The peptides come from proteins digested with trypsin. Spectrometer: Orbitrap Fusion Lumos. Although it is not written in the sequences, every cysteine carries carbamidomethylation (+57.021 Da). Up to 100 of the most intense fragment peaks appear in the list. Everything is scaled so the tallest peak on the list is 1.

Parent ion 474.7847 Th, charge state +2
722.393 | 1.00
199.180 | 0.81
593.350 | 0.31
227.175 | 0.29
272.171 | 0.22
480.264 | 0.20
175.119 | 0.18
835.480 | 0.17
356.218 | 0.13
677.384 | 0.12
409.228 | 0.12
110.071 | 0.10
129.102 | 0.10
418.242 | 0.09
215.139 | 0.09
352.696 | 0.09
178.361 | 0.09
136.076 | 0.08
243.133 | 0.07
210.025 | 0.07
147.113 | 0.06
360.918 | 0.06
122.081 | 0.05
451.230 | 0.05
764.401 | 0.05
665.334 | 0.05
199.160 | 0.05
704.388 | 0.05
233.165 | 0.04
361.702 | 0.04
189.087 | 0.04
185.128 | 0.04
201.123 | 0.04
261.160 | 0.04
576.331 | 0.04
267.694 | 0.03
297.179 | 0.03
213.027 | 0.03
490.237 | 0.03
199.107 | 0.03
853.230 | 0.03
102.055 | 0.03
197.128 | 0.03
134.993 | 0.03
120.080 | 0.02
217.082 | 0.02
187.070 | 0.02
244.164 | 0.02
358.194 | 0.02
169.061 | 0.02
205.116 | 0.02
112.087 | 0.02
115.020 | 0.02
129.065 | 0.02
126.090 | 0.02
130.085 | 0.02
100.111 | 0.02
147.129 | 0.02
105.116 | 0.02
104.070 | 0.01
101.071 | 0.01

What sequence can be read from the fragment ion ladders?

The neutral mass calculated from the precursor m/z 474.7847 and charge 2+ is 947.555 Da.

Here is the y series, read from the C-terminus and starting from water plus a proton (19.018):
y1 175.119: +156.101 = R
y2 272.171: +97.052 = P
y3 409.228: +137.057 = H
y4 480.264: +71.036 = A
y5 593.350: +113.086 = L/I
y6 722.393: +129.043 = E
y7 835.480: +113.087 = L/I
Last y ion to whole peptide (MH+): 113.08 = L/I

b series, N-terminal end first, starting from the mass of a proton (1.007):
b2 227.175: +226.168 = perhaps L/I + L/I
b3 356.218: +129.043 = E

The matched peptide reads IIELAHPR and has a calculated mass of 947.555 Da. The masses do not tell L from I, so that choice is not read from the ladders.

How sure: confident
Matched peaks: 722.393 (y6), 199.180 (a2), 593.350 (y5), 227.175 (b2), 272.171 (y2), 480.264 (y4), 175.119 (y1), 835.480 (y7), 356.218 (b3), 409.228 (y3), 110.071 (immonium H), 418.242 (y7(2+)), 215.139 (IE-28 internal), 352.696 (y6-18(2+)), 243.133 (IE internal), 451.230 (ELAH internal), 704.388 (y6-18), 361.702 (y6(2+)), 185.128 (LA internal), 297.179 (y5(2+)), 102.055 (immonium E), 112.087 (immonium R-17)